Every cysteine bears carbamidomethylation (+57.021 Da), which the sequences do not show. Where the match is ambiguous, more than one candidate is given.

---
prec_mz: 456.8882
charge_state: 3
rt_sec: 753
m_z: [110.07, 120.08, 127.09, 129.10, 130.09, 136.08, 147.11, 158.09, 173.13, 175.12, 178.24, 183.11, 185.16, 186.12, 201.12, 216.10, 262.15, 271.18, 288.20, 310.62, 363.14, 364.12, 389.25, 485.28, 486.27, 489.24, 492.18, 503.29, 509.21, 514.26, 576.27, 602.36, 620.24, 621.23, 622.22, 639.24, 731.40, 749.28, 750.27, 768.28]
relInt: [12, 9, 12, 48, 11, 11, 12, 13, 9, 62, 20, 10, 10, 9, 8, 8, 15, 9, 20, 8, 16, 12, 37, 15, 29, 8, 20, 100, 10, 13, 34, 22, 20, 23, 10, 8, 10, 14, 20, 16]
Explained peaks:
- 110.07: imm(H)
- 158.09: y_1-NH3
- 175.12: y_1
- 186.12: y_3-H2O²⁺
- 216.10: a_2
- 271.18: y_2-NH3
- 288.20: y_2
- 310.62: b_5-H2O²⁺
- 363.14: b_3-H2O
- 364.12: b_3-NH3
- 389.25: y_3
- 485.28: y_4-H2O
- 486.27: y_4-NH3
- 492.18: b_4-H2O
- 503.29: y_4
- 509.21: internal-NHEQ
- 602.36: y_5
- 620.24: b_5-H2O
- 621.23: b_5-NH3
- 731.40: y_6
- 749.28: b_6-H2O
- 750.27: b_6-NH3
Possible identities:
  (ac)-SNHEQEVNTLR, probable
PTMs: acetylation on the N-terminus
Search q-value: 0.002
Source protein: Keratin, type I cuticular Ha1 (KRT31, Q15323)
Species: Homo sapiens

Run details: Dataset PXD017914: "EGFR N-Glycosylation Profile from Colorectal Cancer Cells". Sampled organism(s): Homo sapiens. EGFR immunoprecipitation, SDS-PAGE, excision of ~170 kDa band, reduction/alkylation, in-gel trypsin digestion; C18 nano-LC on Orbitrap Fusion Lumos, DDA top-10 HCD with HexNAc oxonium ion (m/z 204.087) product-ion-triggered HCD/CID scans. Recorded for this sample: material: EGFR immunoprecipitate from colorectal cancer cells (in-gel digest); extract: EGFR immunoprecipitation, ~170 kDa gel band. For digestion, trypsin was used. MS/MS fragmentation: HCD.